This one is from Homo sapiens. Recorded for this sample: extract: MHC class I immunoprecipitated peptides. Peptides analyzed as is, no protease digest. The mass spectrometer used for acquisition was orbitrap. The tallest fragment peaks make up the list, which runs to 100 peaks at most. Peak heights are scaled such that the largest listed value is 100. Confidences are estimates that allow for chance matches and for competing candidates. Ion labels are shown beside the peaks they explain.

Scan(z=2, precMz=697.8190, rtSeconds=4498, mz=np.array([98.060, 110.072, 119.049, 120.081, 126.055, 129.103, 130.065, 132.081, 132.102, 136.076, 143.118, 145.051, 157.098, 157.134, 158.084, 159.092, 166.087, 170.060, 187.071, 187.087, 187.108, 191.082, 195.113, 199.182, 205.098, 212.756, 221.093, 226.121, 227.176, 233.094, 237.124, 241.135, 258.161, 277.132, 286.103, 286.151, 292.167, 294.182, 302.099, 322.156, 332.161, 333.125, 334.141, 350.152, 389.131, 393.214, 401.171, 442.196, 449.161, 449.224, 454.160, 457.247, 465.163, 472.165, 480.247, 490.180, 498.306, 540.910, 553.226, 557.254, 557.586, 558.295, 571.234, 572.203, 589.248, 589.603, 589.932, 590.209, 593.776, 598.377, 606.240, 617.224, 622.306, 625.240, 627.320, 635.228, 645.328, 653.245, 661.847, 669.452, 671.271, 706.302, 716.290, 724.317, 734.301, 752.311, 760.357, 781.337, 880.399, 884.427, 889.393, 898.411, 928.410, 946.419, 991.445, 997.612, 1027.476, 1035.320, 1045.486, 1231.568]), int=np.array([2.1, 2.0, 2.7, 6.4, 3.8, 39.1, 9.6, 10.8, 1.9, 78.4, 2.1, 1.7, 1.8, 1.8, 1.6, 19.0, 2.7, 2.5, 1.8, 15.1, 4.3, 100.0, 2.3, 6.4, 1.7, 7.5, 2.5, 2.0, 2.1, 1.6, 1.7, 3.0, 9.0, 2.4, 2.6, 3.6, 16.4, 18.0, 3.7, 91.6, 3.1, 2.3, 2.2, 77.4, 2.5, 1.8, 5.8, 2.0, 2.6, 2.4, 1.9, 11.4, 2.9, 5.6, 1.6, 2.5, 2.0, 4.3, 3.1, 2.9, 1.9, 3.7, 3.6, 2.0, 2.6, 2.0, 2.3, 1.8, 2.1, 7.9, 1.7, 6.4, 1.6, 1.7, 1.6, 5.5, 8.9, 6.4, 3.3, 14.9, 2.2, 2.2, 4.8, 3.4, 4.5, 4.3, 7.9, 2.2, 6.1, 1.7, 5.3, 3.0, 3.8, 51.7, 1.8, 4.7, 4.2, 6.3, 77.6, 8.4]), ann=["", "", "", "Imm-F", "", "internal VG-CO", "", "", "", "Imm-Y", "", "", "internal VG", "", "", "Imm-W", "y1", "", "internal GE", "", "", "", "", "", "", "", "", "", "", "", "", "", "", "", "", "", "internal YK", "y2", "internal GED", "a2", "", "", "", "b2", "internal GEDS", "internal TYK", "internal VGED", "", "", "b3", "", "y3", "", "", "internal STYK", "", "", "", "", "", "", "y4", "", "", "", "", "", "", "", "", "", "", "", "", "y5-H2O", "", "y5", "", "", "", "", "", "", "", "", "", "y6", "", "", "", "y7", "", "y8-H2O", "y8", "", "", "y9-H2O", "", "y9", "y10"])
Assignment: YWVGEDSTYKF
Assignment confidence: 0.99
Mods: none
Elemental formula: C67H87N13O20
Monoisotopic mass: 1393.6190 Da
Backbone bonds with an ion: 10 of 10
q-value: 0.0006
Source protein: Large ribosomal subunit protein eL15 (RPL15, P61313)
Residues: 119-129